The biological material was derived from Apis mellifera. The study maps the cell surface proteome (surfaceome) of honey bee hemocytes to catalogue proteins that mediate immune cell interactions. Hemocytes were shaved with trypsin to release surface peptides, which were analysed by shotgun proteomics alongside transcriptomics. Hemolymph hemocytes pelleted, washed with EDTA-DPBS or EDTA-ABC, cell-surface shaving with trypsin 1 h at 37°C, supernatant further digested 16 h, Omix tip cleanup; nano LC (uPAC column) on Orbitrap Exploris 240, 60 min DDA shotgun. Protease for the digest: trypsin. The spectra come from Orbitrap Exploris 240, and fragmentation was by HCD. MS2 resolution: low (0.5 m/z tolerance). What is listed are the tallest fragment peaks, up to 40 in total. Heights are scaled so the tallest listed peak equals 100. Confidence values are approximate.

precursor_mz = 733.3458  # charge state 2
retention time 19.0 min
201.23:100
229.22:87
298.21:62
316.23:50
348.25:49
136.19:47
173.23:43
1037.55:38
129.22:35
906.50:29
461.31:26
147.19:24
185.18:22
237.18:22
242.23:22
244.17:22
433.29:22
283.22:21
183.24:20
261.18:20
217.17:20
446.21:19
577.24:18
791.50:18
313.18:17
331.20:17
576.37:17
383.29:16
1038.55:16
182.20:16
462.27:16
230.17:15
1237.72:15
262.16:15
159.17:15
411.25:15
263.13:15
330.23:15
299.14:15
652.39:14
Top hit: VESIMDNTDISNK
Confidence: very strong, 99%
Elemental formula: C59H100N16O25S
Monoisotopic mass: 1464.6766 Da
Precursor error: +0.3 ppm
Share of listed intensity explained: 60%
Protein: Putative rRNA methyltransferase (107963983, A0A7M7II55)
Taxon: Apis mellifera
Measured neutral mass: 1464.677 Da
Order not shown by the fragments: V1-E2, N7-T8
Fragment ions:
mz,ion
129.22,y1-H2O
147.19,y1
201.23,a2
229.22,b2
244.17,y2-NH3
261.18,y2
298.21,b3-H2O
316.23,b3
330.23,y3-H2O or y6-H2O^2
331.20,y3-NH3
348.25,y3
411.25,b4-H2O
461.31,y4
576.37,y5
791.50,y7
906.50,y8
1037.55,y9
1038.55,y9 isotope
1237.72,y11